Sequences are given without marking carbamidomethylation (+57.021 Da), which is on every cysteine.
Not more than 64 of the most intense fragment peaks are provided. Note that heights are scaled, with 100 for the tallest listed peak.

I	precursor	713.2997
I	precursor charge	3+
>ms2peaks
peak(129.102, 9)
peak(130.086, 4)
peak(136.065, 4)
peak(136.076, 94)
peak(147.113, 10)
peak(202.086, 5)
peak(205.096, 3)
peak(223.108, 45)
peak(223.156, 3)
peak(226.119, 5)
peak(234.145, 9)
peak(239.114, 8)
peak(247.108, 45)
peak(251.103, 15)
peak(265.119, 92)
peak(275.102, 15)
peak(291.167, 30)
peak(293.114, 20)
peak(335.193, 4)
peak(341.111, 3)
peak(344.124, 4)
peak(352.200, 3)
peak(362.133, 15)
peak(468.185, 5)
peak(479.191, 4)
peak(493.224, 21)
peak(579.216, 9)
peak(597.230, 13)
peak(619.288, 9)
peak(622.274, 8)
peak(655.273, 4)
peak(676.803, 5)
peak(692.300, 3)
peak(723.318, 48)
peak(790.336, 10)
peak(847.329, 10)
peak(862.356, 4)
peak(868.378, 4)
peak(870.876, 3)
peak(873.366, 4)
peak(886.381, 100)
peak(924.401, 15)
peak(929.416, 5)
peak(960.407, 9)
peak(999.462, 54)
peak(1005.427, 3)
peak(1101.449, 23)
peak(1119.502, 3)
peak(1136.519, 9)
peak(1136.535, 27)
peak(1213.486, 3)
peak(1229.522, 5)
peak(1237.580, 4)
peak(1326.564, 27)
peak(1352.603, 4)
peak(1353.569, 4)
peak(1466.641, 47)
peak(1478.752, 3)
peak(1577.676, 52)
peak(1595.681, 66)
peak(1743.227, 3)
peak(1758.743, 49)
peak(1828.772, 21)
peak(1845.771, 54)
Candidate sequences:
1. EYSYENDTHIYTESDGSK (0.99)
Elemental formula: C91H128N22O38; Share of listed intensity explained: 78%; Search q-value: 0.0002; Observed mass: 2136.877 Da; Stretches of unproven order: E1-Y2, S14-D15
Matched peaks: 886.381 is y8, 136.076 is Y immonium, 265.119 is a2, 1595.681 is y14, 999.462 is y9, 1845.771 is y16, 1577.676 is y14-H2O, 1758.743 is y15, 723.318 is y7, 1466.641 is y13, 223.108 is int(YS-CO), 291.167 is y3, 493.224 is y5, 1828.772 is y16-NH3, 293.114 is b2, 362.133 is b3-H2O, 275.102 is b2-H2O, 251.103 is int(YS), 147.113 is y1, 129.102 is y1-H2O, 234.145 is y2, 1136.519 is y10, 619.288 is y11++, 239.114 is int(TH), 622.274 is y6, 468.185 is int(NDTH), 676.803 is y12++, 130.086 is y1-NH3, 868.378 is y8-H2O, 1352.603 is y12, 1237.580 is y11, 870.876 is y15-H2O++, 1119.502 is y10-NH3, 352.200 is int(THI)

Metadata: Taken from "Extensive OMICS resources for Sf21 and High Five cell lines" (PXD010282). Organisms in this study: Spodoptera frugiperda and Trichoplusia ni. The enzyme used for digestion was trypsin. Where isotope peaks gave a fragment's charge, it was converted to its singly charged m/z.